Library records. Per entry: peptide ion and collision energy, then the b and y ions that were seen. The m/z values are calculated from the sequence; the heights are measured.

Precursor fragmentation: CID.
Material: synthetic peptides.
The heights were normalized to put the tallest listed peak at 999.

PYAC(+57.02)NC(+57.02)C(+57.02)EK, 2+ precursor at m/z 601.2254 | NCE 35
261.123 <268> (b2),
276.155 <30> (y2),
332.160 <134> (b3),
355.633 <30> (y5++),
436.186 <134> (y3),
471.167 <89> (y7++),
492.191 <134> (b4),
552.699 <283> (y8++),
606.234 <30> (b5),
710.260 <224> (y5),
766.265 <30> (b6),
870.290 <298> (y6),
926.295 <30> (b7),
941.327 <999> (y7),
1055.338 <149> (b8),
1104.391 <194> (y8)

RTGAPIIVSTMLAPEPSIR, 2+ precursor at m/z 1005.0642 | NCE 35
375.235 <10> (y3),
386.215 <20> (b4),
472.288 <609> (y4),
483.267 <10> (b5),
498.795 <10> (b10++),
507.276 <20> (y9++),
596.352 <50> (b6),
620.858 <20> (b12++),
650.850 <40> (y12++),
656.376 <30> (b13++),
698.383 <130> (y6),
707.392 <30> (y13++),
709.436 <80> (b7),
763.934 <40> (y14++),
769.420 <70> (y7),
808.504 <80> (b8),
812.461 <50> (y15++),
817.950 <10> (b16++),
847.979 <30> (y16++),
861.466 <30> (b17++),
876.490 <30> (y17++),
882.504 <60> (y8),
895.536 <40> (b9),
918.008 <50> (b18++),
927.014 <20> (y18++),
996.584 <999> (b10),
1013.545 <40> (y9),
1114.593 <40> (y10),
1127.624 <50> (b11),
1201.625 <90> (y11),
1240.708 <110> (b12),
1300.693 <90> (y12),
1311.745 <310> (b13),
1408.798 <20> (b14),
1413.777 <80> (y13),
1537.841 <789> (b15),
1623.914 <80> (y15),
1694.951 <20> (y16),
1721.925 <20> (b17),
1751.972 <40> (y17),
1835.010 <160> (b18),
1853.020 <70> (y18)

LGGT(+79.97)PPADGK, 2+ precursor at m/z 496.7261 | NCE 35
147.113 <10> (y1),
171.113 <50> (b2),
204.134 <150> (y2),
228.134 <30> (b3),
319.161 <20> (y3),
390.198 <10> (y4),
409.148 <240> (b4),
411.673 <20> (y8++),
440.184 <90> (y9++),
487.251 <210> (y5),
584.304 <999> (y6),
674.291 <20> (b7),
765.318 <10> (y7),
789.318 <140> (b8),
822.339 <50> (y8),
846.339 <20> (b9),
879.361 <70> (y9)

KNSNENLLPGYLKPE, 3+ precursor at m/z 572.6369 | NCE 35
245.113 <36> (y2),
373.208 <36> (y3),
400.698 <84> (b7++),
402.219 <999> (y7++),
444.220 <24> (b4),
457.241 <349> (b8++),
458.761 <84> (y8++),
486.292 <48> (y4),
505.767 <36> (b9++),
515.303 <12> (y9++),
534.278 <60> (b10++),
615.809 <24> (b11++),
649.356 <24> (y5),
672.351 <48> (b12++),
687.306 <24> (b6),
693.867 <24> (y12++),
706.377 <36> (y6),
736.399 <132> (b13++),
737.383 <48> (y13++),
784.925 <84> (b14++),
800.390 <205> (b7),
803.430 <518> (y7),
913.474 <301> (b8)

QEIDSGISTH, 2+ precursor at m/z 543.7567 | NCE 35
156.077 <61> (y1),
257.124 <50> (y2),
258.108 <101> (b2),
344.156 <999> (y3),
358.664 <20> (y7++),
371.193 <91> (b3),
457.241 <121> (y4),
479.727 <71> (y9++),
486.219 <192> (b4),
514.262 <474> (y5),
573.251 <30> (b5),
601.294 <394> (y6),
716.321 <454> (y7),
743.357 <61> (b7),
829.405 <172> (y8),
830.389 <222> (b8)

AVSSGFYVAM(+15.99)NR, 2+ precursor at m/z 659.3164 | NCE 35
258.145 <50> (b3),
289.162 <130> (y2),
345.177 <20> (b4),
402.198 <70> (b5),
436.197 <390> (y3),
458.721 <20> (y7++),
487.232 <30> (y8++),
507.234 <999> (y4),
530.748 <230> (y9++),
549.267 <260> (b6),
574.264 <969> (y10++),
606.303 <609> (y5),
623.798 <30> (y11++),
712.330 <250> (b7),
769.366 <849> (y6),
811.398 <460> (b8),
882.436 <250> (b9),
916.435 <310> (y7),
973.456 <310> (y8),
1029.471 <160> (b10),
1060.488 <180> (y9),
1143.514 <50> (b11),
1147.520 <260> (y10)

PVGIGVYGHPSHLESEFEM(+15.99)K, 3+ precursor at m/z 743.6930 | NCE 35
254.150 <60> (b3),
294.148 <30> (y2),
367.234 <70> (b4),
424.255 <50> (b5),
440.737 <10> (b9++),
458.192 <20> (y7++),
514.734 <30> (y8++),
523.324 <70> (b6),
570.259 <50> (y4),
583.263 <40> (y9++),
601.309 <50> (b12++),
626.779 <30> (y10++),
657.851 <80> (b13++),
675.306 <180> (y11++),
686.387 <50> (b7),
699.302 <30> (y5),
722.373 <519> (b14++),
765.889 <10> (b15++),
772.346 <90> (y13++),
786.334 <60> (y6),
830.410 <40> (b16++),
853.878 <280> (y14++),
880.468 <140> (b9),
903.944 <130> (b17++),
915.376 <90> (y7),
931.923 <769> (y16++),
968.465 <130> (b18++),
988.465 <110> (y17++),
1016.975 <999> (y18++),
1028.460 <60> (y8),
1041.983 <20> (b19++),
1064.552 <10> (b11),
1066.510 <90> (y19++),
1165.519 <30> (y9),
1252.551 <10> (y10),
1349.604 <50> (y11)

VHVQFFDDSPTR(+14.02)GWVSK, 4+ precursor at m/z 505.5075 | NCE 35
237.135 <30> (b2),
249.482 <20> (y6+++),
260.150 <20> (y4++),
283.164 <30> (y7+++),
288.661 <20> (y5++),
306.169 <90> (b5++),
315.515 <40> (y8+++),
333.213 <10> (y3),
336.203 <20> (b3),
344.526 <20> (y9+++),
379.703 <450> (b6++),
382.868 <50> (y10+++),
421.211 <140> (y11+++),
424.243 <20> (y7++),
437.216 <230> (b7++),
464.262 <220> (b4),
470.233 <390> (y12+++),
472.769 <320> (y8++),
481.905 <40> (b12+++),
494.730 <160> (b8++),
500.913 <30> (b13+++),
516.285 <170> (y9++),
519.293 <60> (y4),
538.246 <170> (b9++),
561.942 <20> (y14+++),
562.939 <40> (b14+++),
573.799 <420> (y10++),
576.314 <30> (y5),
586.772 <100> (b10++),
595.962 <40> (b15+++),
611.330 <410> (b5),
631.312 <999> (y11++),
637.296 <30> (b11++),
640.651 <40> (y16+++),
704.846 <280> (y12++),
758.398 <50> (b6),
778.381 <30> (y13++),
873.425 <10> (b7)

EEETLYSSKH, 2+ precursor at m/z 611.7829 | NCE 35
259.092 <120> (b2),
284.172 <80> (y2),
311.153 <30> (y5++),
367.695 <30> (y6++),
371.204 <180> (y3),
388.135 <120> (b3),
418.219 <230> (y7++),
458.236 <979> (y4),
482.740 <599> (y8++),
489.183 <170> (b4),
534.248 <160> (b9++),
547.262 <629> (y9++),
602.267 <549> (b5),
621.299 <999> (y5),
734.383 <749> (y6),
765.330 <190> (b6),
835.431 <599> (y7),
852.362 <70> (b7),
939.394 <60> (b8),
964.473 <280> (y8),
1067.489 <230> (b9)

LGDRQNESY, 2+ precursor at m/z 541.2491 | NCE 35
171.113 <20> (b2),
182.081 <290> (y1),
269.113 <569> (y2),
286.140 <50> (b3),
342.675 <20> (b6++),
398.156 <120> (y3),
407.196 <180> (b7++),
442.241 <759> (b4),
450.712 <999> (b8++),
456.196 <10> (y7++),
484.707 <20> (y8++),
512.199 <40> (y4),
570.299 <120> (b5),
640.257 <50> (y5),
684.342 <190> (b6),
796.358 <210> (y6),
813.385 <979> (b7),
900.417 <320> (b8),
911.385 <50> (y7),
968.407 <50> (y8)

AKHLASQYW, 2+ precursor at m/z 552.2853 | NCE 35
200.139 <50> (b2),
205.097 <360> (y1),
304.679 <20> (b6++),
337.198 <20> (b3),
368.160 <390> (y2),
368.709 <70> (b7++),
450.282 <999> (b4),
452.719 <50> (y7++),
496.219 <70> (y3),
516.767 <40> (y8++),
521.319 <509> (b5),
583.251 <140> (y4),
608.352 <80> (b6),
654.288 <150> (y5),
736.410 <200> (b7),
767.372 <40> (y6),
899.473 <729> (b8),
904.431 <150> (y7)